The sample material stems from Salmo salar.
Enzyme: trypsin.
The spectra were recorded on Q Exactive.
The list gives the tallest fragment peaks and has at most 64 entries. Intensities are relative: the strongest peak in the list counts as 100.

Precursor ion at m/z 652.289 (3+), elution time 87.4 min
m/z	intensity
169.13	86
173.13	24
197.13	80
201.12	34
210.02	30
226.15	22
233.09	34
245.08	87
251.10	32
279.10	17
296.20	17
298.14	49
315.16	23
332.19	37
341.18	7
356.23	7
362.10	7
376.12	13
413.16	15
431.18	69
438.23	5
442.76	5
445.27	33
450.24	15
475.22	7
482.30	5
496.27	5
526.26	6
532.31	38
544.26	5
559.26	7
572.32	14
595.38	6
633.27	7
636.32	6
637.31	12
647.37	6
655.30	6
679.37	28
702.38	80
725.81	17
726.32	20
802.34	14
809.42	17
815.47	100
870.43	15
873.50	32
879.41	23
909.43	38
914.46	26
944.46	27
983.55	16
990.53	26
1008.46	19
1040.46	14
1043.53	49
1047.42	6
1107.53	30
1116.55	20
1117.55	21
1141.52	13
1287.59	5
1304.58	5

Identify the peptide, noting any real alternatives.
- MEDKFYTMDDFSLNAK, probability 0.99

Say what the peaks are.
201.12 [y2-17]; 233.09 [a2]; 315.16 [y3-17]; 332.19 [y3]; 362.10 [int. MDD]; 376.12 [b3]; 445.27 [y4]; 532.31 [y5]; 633.27 [b5-18]; 679.37 [y6]; 726.32 [y12^2+]; 909.43 [y8]; 1040.46 [y9]; 1141.52 [y10]; 1304.58 [y11]

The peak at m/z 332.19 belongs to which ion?
The signal at m/z 332.19 is annotated y3: the last 3 residues (NAK), charge 1+.

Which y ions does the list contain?
y3, y4, y5, y6, y8, y9, y10, y11 and y12.

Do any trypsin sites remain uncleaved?
Count: 1. Location: after K4.